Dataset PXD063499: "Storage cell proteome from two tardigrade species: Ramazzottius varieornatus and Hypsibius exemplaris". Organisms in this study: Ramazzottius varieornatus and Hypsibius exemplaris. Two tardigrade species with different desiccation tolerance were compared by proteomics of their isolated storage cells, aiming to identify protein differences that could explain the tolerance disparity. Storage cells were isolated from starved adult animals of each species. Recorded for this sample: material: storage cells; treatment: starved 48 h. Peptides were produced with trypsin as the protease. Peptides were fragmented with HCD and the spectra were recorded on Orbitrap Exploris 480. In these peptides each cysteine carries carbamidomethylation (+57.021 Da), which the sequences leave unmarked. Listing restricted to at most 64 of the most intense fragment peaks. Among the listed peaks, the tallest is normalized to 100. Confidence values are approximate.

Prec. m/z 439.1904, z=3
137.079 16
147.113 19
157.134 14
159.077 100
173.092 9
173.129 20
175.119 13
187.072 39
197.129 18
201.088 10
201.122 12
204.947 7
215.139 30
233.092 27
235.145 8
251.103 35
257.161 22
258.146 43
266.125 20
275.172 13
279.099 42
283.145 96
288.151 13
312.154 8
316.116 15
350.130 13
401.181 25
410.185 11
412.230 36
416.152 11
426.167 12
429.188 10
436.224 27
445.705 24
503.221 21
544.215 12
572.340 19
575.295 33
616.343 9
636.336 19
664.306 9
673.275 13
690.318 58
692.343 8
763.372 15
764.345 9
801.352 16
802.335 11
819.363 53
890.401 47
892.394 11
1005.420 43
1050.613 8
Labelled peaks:
147.11 → y1 +K
275.17 → y2 +Q
412.23 → y3 +H
575.30 → y4 +Y
288.15 → y4^2
690.32 → y5 +D
819.36 → y6 +E
410.19 → y6^2
890.40 → y7 +A
445.71 → y7^2
1005.42 → y8 +D
503.22 → y8^2
426.17 → b3 +FYD
257.16 → y2-H2O
258.15 → y2-NH3
801.35 → y6-H2O
802.34 → y6-NH3
401.18 → y6-H2O^2
283.15 → a2
159.08 → int(DA-CO)
173.09 → int(AE-CO)
187.07 → int(DA)
201.09 → int(AE)
251.10 → int(YD-CO)
266.13 → int(HQ)
279.10 → int(YD)
316.12 → int(DAE)
429.19 → int(YHQ)
544.22 → int(DYHQ)
Best candidate: FYDAEDYHQK - very strong
PTMs: none | Chemical formula: C60H78N14O20 | Calculated monoisotopic mass: 1314.5517 Da | Precursor mass error: -1.8 ppm | Explained intensity: 72% | Bond coverage: 8 of 9 | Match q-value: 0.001 | Species: Ramazzottius varieornatus